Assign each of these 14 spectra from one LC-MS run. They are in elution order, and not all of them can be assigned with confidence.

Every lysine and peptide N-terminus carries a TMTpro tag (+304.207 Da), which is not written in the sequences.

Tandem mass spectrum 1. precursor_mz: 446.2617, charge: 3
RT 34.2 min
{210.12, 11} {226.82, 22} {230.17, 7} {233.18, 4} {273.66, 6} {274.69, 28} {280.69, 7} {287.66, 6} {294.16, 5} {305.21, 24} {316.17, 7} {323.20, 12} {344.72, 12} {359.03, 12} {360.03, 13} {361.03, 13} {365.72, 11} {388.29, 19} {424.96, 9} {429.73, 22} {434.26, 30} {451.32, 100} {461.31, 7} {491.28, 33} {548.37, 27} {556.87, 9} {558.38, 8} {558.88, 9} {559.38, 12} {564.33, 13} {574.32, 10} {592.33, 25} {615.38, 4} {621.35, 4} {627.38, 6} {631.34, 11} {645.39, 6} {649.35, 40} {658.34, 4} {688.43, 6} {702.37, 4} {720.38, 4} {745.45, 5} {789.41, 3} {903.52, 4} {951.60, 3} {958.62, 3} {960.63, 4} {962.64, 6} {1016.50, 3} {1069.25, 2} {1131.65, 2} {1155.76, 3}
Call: EGTGAS[-18.0106]PK
P(correct): 90%
Precursor error: -0.8 ppm
Assigned peaks:
451.32 y(1) +K
548.37 y(2) +P
274.69 y(2)++
688.43 y(4) +AS[-18.0106]
344.72 y(4)++
745.45 y(5) +G
903.52 y(7) +GT
434.26 b(1) +E
491.28 b(2) +G
592.33 b(3) +T
649.35 b(4) +G
720.38 b(5) +A
789.41 b(6) +S[-18.0106]
574.32 b(3)-H2O
631.34 b(4)-H2O
702.37 b(5)-H2O
564.33 a(3)
621.35 a(4)
305.21 intact tag

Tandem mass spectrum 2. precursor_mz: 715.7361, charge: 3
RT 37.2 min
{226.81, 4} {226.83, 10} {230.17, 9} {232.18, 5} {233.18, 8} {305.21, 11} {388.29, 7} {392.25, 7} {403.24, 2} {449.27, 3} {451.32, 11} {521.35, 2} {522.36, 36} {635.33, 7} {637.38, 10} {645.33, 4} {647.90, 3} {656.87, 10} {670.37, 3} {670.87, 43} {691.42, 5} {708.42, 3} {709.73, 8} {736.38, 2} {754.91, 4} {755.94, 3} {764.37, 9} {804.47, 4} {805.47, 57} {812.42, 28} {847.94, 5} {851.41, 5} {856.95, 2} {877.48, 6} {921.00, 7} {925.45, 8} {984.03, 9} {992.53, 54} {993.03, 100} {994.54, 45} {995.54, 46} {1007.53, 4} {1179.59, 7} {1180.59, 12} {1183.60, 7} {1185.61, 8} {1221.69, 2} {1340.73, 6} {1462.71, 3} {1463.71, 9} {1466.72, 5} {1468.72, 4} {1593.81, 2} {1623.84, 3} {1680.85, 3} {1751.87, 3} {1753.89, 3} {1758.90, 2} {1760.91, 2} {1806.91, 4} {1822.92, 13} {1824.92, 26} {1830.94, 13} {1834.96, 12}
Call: SGGEESGKPADAK
P(correct): 99%
Precursor error: -1.4 ppm; Termini: one end was not made by the enzyme
Assigned peaks:
451.32 y(1) +K
522.36 y(2) +A
637.38 y(3) +D
708.42 y(4) +A
805.47 y(5) +P
403.24 y(5)++
647.90 y(7)++ +GK
691.42 y(8)++ +S
755.94 y(9)++ +E
877.48 y(12)++ +GGE
392.25 b(1) +S
449.27 b(2) +G
635.33 b(4) +GE
764.37 b(5) +E
851.41 b(6) +S
1340.73 b(8) +GK
670.87 b(8)++
754.91 b(10)++ +PA
1623.84 b(11) +D
812.42 b(11)++
847.94 b(12)++ +A
736.38 a(5)
709.73 p-H2O+++
305.21 intact tag

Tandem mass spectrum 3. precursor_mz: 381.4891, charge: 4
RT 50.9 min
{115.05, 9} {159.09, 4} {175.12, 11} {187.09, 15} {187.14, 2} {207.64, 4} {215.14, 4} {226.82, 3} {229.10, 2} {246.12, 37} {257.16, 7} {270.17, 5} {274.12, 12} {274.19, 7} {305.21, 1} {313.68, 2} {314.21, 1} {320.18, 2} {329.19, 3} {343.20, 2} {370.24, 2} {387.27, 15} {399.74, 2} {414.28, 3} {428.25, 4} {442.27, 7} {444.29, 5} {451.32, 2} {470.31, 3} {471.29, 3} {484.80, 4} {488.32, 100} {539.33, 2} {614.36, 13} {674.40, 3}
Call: HILGLD[-18.0106]HK
P(correct): 40%
Assigned peaks:
451.32 y(1) +K
343.20 y(3)++ +D[-18.0106]H
399.74 y(4)++ +L
428.25 y(5)++ +G
484.80 y(6)++ +L
442.27 b(1) +H
414.28 a(1)
305.21 intact tag

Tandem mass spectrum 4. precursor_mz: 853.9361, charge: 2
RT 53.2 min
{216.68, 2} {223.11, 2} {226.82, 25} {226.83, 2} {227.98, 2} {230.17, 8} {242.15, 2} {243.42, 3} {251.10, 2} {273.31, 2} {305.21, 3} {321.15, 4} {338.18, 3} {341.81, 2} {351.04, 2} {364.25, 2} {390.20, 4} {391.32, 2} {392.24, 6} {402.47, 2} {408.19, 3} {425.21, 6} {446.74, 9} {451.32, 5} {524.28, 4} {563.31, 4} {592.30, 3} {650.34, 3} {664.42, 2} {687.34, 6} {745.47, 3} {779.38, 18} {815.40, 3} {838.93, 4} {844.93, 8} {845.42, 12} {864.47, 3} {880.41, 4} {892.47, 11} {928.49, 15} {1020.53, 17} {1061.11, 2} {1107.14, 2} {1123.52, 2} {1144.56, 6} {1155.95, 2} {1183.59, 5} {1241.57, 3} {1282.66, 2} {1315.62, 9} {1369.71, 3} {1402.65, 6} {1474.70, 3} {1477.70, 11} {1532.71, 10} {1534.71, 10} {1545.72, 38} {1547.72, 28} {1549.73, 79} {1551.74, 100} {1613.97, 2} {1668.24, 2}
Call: SGNSELQYVSYR
P(correct): 99%
Precursor error: -1.1 ppm; Termini: one end was not made by the enzyme
Assigned peaks:
338.18 y(2) +YR
425.21 y(3) +S
524.28 y(4) +V
687.34 y(5) +Y
815.40 y(6) +Q
928.49 y(7) +L
1144.56 y(9) +SE
1315.62 y(11) +GN
392.24 b(1) +S
563.31 b(3) +GN
650.34 b(4) +S
779.38 b(5) +E
892.47 b(6) +L
1020.53 b(7) +Q
1183.59 b(8) +Y
1282.66 b(9) +V
321.15 y(2)-NH3
408.19 y(3)-NH3
1241.57 y(10)-NH3
364.25 a(1)
864.47 a(6)
844.93 p-H2O++
845.42 p-NH3++
305.21 intact tag

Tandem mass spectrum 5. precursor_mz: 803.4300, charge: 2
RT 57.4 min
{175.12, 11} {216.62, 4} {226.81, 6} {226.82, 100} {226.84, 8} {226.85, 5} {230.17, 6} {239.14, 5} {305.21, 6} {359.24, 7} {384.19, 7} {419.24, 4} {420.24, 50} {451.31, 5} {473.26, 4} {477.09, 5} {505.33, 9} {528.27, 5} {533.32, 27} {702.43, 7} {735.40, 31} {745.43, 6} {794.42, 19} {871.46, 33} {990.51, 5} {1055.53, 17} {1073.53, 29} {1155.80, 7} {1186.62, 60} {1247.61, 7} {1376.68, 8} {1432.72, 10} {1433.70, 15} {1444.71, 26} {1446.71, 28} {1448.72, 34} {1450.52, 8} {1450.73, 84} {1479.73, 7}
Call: DIW[+15.9949]PSAQEIAR
P(correct): 90%
Precursor error: -1.8 ppm
Assigned peaks:
175.12 y(1) +R
359.24 y(3) +IA
871.46 y(8)
1073.53 y(9) +W[+15.9949]
1186.62 y(10) +I
420.24 b(1) +D
533.32 b(2) +I
735.40 b(3) +W[+15.9949]
990.51 b(6) +PSA
1247.61 b(8) +QE
1055.53 y(9)-H2O
528.27 y(9)-H2O++
505.33 a(2)
794.42 p-H2O++
384.19 int. PSAQ
305.21 intact tag

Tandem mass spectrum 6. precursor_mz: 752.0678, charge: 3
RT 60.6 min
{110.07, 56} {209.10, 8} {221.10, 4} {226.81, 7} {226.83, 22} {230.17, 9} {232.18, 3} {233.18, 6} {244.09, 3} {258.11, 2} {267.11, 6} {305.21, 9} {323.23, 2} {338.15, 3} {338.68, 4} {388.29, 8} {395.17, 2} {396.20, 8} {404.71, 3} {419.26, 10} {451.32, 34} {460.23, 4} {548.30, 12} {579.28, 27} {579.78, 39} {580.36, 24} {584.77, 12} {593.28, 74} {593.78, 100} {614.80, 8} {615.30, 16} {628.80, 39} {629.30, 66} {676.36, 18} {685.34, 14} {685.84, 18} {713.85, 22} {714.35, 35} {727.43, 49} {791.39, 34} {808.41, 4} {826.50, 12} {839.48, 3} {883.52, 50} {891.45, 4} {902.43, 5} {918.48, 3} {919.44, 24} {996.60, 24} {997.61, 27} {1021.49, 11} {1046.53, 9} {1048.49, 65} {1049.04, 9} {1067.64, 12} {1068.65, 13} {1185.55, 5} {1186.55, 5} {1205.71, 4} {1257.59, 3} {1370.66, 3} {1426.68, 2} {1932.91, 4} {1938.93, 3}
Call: NEQDQEHALGVFEK at M+2
P(correct): 99%
Assigned peaks:
451.32 y(1) +K
580.36 y(2) +E
727.43 y(3) +F
826.50 y(4) +V
883.52 y(5) +G
996.60 y(6) +L
1067.64 y(7) +A
419.26 b(1) +N
548.30 b(2) +E
676.36 b(3) +Q
791.39 b(4) +D
919.44 b(5) +Q
1048.49 b(6) +E
1185.55 b(7) +H
593.28 b(7)++
628.80 b(8)++ +A
685.34 b(9)++ +L
1426.68 b(10) +G
713.85 b(10)++
891.45 a(5)
209.10 int. HA
244.09 int. QD
258.11 int. EQ
267.11 int. EH
338.15 int. EHA
395.17 int. QEH
110.07 Imm-H
305.21 intact tag
593.78 b(7)++ isotope
629.30 b(8)++ isotope
685.84 b(9)++ isotope
714.35 b(10)++ isotope
997.61 y(6) isotope
1068.65 y(7) isotope
1186.55 b(7) isotope

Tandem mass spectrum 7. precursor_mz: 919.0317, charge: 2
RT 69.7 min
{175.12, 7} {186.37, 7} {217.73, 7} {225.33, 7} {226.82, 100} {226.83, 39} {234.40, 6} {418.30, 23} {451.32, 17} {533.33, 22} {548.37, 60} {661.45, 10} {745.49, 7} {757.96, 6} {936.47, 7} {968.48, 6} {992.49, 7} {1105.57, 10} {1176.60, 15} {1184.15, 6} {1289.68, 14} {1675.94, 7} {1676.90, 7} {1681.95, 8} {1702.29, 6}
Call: IN[+0.9840]SNEELALPK
P(correct): 98%
Precursor error: -0.1 ppm
Assigned peaks:
451.32 y(1) +K
548.37 y(2) +P
661.45 y(3) +L
418.30 b(1) +I
533.33 b(2) +N[+0.9840]
992.49 b(6)
1105.57 b(7) +L
1176.60 b(8) +A
1289.68 b(9) +L

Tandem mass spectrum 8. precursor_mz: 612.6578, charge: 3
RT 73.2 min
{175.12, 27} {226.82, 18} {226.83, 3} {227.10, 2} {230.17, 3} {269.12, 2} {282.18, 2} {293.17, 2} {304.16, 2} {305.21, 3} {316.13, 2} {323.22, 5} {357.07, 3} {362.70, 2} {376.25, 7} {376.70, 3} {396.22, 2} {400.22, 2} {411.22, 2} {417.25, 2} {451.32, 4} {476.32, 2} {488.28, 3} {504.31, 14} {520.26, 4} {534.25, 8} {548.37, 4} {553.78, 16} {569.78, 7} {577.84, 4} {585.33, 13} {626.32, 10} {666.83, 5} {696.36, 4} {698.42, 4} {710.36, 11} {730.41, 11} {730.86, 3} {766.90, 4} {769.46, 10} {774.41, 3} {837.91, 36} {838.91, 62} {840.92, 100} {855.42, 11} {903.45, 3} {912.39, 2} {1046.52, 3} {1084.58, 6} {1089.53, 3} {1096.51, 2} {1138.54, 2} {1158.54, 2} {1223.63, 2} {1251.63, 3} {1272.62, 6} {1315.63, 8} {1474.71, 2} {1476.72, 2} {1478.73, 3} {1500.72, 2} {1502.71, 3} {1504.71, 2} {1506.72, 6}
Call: AQPEWEALPAIER and a sodium ion in place of a proton (+21.982 Da), position not fixed by the fragments
P(correct): 90%
Assigned peaks:
175.12 y(1) +R
304.16 y(2) +E
417.25 y(3) +I
488.28 y(4) +A
585.33 y(5) +P
293.17 y(5)++
698.42 y(6) +L
769.46 y(7) +A
553.78 y(9)++ +WE[+21.9819]
666.83 y(11)++ +PE
730.86 y(12)++ +Q
376.25 b(1) +A
504.31 b(2) +Q
730.41 b(4) +PE
1138.54 b(7) +WE[+21.9819]A
1251.63 b(8) +L
400.22 y(3)-NH3
903.45 y(8)-NH3
1089.53 y(9)-NH3
1315.63 y(11)-NH3
476.32 a(2)
1223.63 a(8)
282.18 int. ALP
411.22 int. PAIE
305.21 intact tag

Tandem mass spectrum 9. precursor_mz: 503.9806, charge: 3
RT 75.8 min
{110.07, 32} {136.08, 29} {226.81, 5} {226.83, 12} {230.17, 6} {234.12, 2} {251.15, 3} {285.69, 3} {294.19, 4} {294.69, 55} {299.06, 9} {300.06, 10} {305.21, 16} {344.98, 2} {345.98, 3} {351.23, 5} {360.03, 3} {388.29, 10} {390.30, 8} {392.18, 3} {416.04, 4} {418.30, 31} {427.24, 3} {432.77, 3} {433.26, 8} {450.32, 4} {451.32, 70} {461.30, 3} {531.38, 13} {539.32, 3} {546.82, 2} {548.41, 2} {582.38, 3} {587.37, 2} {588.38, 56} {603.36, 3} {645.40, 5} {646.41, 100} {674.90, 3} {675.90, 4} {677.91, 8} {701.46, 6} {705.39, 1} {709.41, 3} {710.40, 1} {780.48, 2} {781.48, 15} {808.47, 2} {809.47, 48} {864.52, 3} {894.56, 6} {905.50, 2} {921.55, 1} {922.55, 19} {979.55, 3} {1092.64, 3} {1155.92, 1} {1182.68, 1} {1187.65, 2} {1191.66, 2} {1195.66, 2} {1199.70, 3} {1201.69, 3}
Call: ILDYLHK
P(correct): 99%
Precursor error: -0.8 ppm; Termini: one end was not made by the enzyme
Assigned peaks:
451.32 y(1) +K
588.38 y(2) +H
294.69 y(2)++
701.46 y(3) +L
351.23 y(3)++
864.52 y(4) +Y
432.77 y(4)++
979.55 y(5) +D
1092.64 y(6) +L
546.82 y(6)++
418.30 b(1) +I
531.38 b(2) +L
646.41 b(3) +D
809.47 b(4) +Y
922.55 b(5) +L
390.30 a(1)
781.48 a(4)
894.56 a(5)
251.15 int. LH
392.18 int. LDY
110.07 Imm-H
136.08 Imm-Y
305.21 intact tag

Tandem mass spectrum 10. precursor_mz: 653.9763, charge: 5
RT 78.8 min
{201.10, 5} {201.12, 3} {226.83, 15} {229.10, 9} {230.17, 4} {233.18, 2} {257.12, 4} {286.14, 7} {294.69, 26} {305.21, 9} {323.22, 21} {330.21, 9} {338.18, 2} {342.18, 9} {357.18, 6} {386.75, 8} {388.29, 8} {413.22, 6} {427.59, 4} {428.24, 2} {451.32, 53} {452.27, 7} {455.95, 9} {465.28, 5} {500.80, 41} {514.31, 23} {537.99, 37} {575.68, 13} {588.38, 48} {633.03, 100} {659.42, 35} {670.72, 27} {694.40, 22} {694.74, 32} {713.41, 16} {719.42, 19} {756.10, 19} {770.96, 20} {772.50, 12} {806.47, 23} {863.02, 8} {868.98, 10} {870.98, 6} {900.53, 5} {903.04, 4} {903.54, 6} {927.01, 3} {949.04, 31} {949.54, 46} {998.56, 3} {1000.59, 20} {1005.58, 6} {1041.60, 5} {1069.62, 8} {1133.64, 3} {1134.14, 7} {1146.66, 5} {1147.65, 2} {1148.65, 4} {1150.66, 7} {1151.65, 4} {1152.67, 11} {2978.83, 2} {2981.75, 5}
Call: Q[+0.9840]LRTNVPHIFAIGDIVGQPMLAHK at M+1
P(correct): 40%
Also possible: QLRTN[+0.9840]VPHIFAIGDIVGQPMLAHK at M+1 (prob. 30%); QLRTNVPHIFAIGDIVGQ[+0.9840]PMLAHK at M+1 (prob. 15%)
Assigned peaks for the leading candidate:
451.32 y(1) +K
588.38 y(2) +H
294.69 y(2)++
659.42 y(3) +A
330.21 y(3)++
772.50 y(4) +L
386.75 y(4)++
903.54 y(5) +M
452.27 y(5)++
1000.59 y(6) +P
500.80 y(6)++
868.98 y(14)-NH3++
286.14 int. IGD
342.18 int. PML
357.18 int. AIGD
413.22 int. PMLA
305.21 intact tag

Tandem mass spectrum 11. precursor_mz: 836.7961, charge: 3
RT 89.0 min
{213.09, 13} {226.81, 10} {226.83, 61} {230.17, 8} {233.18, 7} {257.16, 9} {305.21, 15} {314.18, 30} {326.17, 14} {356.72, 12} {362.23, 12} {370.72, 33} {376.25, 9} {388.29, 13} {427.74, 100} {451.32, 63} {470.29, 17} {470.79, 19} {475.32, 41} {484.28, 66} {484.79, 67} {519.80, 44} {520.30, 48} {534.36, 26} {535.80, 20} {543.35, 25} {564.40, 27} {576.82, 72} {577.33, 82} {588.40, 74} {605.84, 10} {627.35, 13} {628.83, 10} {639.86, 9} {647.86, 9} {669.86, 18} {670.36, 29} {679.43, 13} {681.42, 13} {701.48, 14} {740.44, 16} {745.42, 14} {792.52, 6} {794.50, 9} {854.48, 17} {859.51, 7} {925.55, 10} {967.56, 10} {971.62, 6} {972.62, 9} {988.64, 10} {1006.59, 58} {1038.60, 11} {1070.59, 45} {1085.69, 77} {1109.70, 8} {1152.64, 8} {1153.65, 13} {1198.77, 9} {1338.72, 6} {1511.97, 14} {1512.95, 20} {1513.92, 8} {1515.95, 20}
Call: AHNLNLANWVPDLFM[+15.9949]K at M+1
P(correct): 99%
Assigned peaks:
451.32 y(1) +K
745.42 y(3) +FM[+15.9949]
1070.59 y(6) +PDL
535.80 y(6)++
376.25 b(1) +A
257.16 b(2)++ +H
627.35 b(3) +N
314.18 b(3)++
740.44 b(4) +L
370.72 b(4)++
854.48 b(5) +N
427.74 b(5)++
967.56 b(6) +L
484.28 b(6)++
1038.60 b(7) +A
519.80 b(7)++
1152.64 b(8) +N
576.82 b(8)++
1338.72 b(9) +W
669.86 b(9)++
534.36 y(2)-CH4SO
681.42 y(3)-CH4SO
1006.59 y(6)-CH4SO
326.17 int. PDL
305.21 intact tag
484.79 b(6)++ isotope
520.30 b(7)++ isotope
577.33 b(8)++ isotope
670.36 b(9)++ isotope
1153.65 b(8) isotope

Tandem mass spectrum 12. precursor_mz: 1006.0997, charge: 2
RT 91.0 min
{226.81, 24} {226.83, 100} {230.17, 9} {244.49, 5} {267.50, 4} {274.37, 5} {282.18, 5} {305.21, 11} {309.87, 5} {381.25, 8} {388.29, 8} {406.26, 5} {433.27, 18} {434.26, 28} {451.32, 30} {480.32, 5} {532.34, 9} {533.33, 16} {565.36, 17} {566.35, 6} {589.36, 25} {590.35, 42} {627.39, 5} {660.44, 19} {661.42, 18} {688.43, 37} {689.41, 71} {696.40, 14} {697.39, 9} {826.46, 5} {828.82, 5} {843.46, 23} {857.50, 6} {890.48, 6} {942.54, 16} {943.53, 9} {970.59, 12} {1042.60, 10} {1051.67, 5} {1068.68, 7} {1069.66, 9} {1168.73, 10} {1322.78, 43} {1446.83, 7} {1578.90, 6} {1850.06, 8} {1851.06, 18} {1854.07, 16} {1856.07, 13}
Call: Q[+0.9840]VGVPALVVFMNK
P(correct): 90%
Precursor error: +0.8 ppm
Assigned peaks:
451.32 y(1) +K
565.36 y(2) +N
696.40 y(3) +M
843.46 y(4) +F
942.54 y(5) +V
1322.78 y(9)
434.26 b(1) +Q[+0.9840]
533.33 b(2) +V
590.35 b(3) +G
689.41 b(4) +V
857.50 b(6) +PA
970.59 b(7) +L
1069.66 b(8) +V
1168.73 b(9) +V
1446.83 b(11) +FM
406.26 a(1)
661.42 a(4)
282.18 int. PAL
381.25 int. VPAL
480.32 int. PALVV
627.39 int. PALVVF
305.21 intact tag

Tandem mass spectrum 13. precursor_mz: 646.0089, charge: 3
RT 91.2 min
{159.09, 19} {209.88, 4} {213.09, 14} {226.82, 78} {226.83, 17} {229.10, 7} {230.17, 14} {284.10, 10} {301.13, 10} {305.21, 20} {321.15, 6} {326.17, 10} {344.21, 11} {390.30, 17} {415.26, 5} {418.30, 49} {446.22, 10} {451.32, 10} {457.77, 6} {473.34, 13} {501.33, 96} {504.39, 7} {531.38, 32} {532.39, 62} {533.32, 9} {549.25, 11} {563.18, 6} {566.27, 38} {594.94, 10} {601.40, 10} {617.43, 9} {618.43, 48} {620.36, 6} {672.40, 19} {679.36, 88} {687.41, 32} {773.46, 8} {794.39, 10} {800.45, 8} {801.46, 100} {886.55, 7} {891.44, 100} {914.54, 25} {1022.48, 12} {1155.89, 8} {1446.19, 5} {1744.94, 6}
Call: PVWNLMPDLPMYR
P(correct): 99%
Precursor error: -1.2 ppm
Assigned peaks:
566.27 y(4)
679.36 y(5) +L
794.39 y(6) +D
891.44 y(7) +P
446.22 y(7)++
1022.48 y(8) +M
501.33 b(2) +PV
687.41 b(3) +W
801.46 b(4) +N
914.54 b(5) +L
321.15 y(2)-NH3
549.25 y(4)-NH3
473.34 a(2)
773.46 a(4)
886.55 a(5)
213.09 int. PD
229.10 int. MP
301.13 int. WN
326.17 int. PDL
159.09 Imm-W
305.21 intact tag

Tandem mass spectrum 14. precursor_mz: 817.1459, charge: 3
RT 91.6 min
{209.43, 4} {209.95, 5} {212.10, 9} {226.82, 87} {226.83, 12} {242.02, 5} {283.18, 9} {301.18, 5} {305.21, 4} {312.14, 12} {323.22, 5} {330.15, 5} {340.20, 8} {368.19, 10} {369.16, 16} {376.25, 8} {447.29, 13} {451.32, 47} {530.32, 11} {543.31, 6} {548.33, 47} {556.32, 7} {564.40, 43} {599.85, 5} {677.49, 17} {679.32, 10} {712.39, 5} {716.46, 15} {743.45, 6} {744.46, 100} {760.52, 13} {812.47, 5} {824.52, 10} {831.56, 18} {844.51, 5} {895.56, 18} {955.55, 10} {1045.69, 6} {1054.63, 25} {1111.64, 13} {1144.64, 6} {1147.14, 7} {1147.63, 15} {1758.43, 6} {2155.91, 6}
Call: AATPVPGGVGPMTIAM[+15.9949]LLK at M+1
P(correct): 99%
Assigned peaks:
451.32 y(1) +K
564.40 y(2) +L
677.49 y(3) +L
824.52 y(4) +M[+15.9949]
895.56 y(5) +A
376.25 b(1) +A
447.29 b(2) +A
548.33 b(3) +T
744.46 b(5) +PV
955.55 b(8) +PGG
1054.63 b(9) +V
1111.64 b(10) +G
760.52 y(4)-CH4SO
831.56 y(5)-CH4SO
1045.69 y(7)-CH4SO
530.32 b(3)-H2O
716.46 a(5)
212.10 int. PGG
312.14 int. PMT-H2O
330.15 int. PMT
368.19 int. PGGVG
305.21 intact tag

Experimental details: Protein digestion was performed with trypsin. The instrument was Orbitrap Fusion Lumos.